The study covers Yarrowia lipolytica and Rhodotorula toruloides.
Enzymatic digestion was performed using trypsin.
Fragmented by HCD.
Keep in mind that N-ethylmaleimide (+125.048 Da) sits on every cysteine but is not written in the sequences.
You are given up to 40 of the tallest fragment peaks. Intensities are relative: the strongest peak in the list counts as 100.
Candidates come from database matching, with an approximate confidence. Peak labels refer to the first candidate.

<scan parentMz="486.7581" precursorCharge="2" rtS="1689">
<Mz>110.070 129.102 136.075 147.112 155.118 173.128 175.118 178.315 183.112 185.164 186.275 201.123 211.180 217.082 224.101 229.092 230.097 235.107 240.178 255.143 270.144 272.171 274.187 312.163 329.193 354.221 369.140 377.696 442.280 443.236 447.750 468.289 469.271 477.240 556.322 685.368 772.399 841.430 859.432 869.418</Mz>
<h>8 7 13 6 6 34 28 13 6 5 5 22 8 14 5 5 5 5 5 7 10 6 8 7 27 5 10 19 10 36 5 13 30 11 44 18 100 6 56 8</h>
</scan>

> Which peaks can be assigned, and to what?
  173.13 a2
  175.12 y1
  183.11 b2-H2O
  201.12 b2
  217.08 int SE
  270.14 b3-H2O
  312.16 y3-NH3
  329.19 y3
  377.70 y7-H2O 2+
  443.24 y4
  556.32 y5
  685.37 y6
  772.40 y7
  841.43 y8-H2O
  859.43 y8

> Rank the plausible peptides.
LSSELNPGR
Probability correct: 0.99
Runners-up: none in contention